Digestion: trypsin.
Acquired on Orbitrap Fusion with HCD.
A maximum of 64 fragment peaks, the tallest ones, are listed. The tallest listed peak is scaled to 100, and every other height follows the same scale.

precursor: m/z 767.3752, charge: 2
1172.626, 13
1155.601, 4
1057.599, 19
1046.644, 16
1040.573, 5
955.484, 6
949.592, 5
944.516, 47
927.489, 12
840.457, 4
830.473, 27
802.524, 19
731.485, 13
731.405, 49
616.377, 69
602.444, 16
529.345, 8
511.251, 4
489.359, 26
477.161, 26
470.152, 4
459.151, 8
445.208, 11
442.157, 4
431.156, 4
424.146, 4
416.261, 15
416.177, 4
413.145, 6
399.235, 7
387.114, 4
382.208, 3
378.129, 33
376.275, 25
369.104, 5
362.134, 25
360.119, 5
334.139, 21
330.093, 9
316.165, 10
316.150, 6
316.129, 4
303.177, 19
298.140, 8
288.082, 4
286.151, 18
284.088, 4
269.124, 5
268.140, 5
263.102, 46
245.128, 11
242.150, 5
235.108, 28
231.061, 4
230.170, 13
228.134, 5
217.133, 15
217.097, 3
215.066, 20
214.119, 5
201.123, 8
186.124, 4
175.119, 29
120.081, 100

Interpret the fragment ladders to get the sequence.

Precursor: m/z 767.3752; charge: 2+; neutral mass: 1532.736 Da.

For the y series, read from the C-terminus and start from water plus a proton (19.018):
y1 175.119: +156.101 = R
y2 303.177: +128.058 = Q
y3 416.261: +113.084 = L/I
y4 529.345: +113.084 = L/I
y5 616.377: +87.032 = S
y6 731.405: +115.028 = D
y7 830.473: +99.068 = V
y8 944.516: +114.043 = N
y9 1057.599: +113.083 = L/I
y10 1172.626: +115.027 = D
From the last y ion to the whole peptide (MH+): 361.12 = a gap, left open

b series, N-terminal residue first, counted from a proton (1.007):
b ion 215.066: +214.059 = a gap, left open
b ion 362.134: +147.068 = F
b ion 477.161: +115.027 = D

Together the steps give (214.059 Da)FDLNVDSLLQR, with each open stretch written as its mass. Leu and Ile weigh the same, so both are written L.

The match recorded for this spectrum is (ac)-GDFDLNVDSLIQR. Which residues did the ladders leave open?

214.059 Da is (ac)-GD, whose residues add up to 214.059.
Total: 1532.747 Da calculated, 1532.736 Da from the precursor.

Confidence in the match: 90%
Assigned peaks: 175.12 = y1; 303.18 = y2; 416.26 = y3; 529.35 = y4; 616.38 = y5; 731.41 = y6; 830.47 = y7; 944.52 = y8; 1057.60 = y9; 1172.63 = y10; 215.07 = b2; 362.13 = b3; 477.16 = b4; 286.15 = y2-NH3; 399.24 = y3-NH3; 927.49 = y8-NH3; 1040.57 = y9-NH3; 1155.60 = y10-NH3; 459.15 = b4-H2O; 334.14 = a3; 186.12 = NV-CO internal; 201.12 = SL internal; 214.12 = NV internal; 228.13 = LN internal; 235.11 = DF-CO internal; 242.15 = IQ internal; 263.10 = DF internal; 298.14 = DSL-H2O internal; 316.15 = DSL internal; 378.13 = DFD internal; 416.18 = NVDS internal; 120.08 = imm F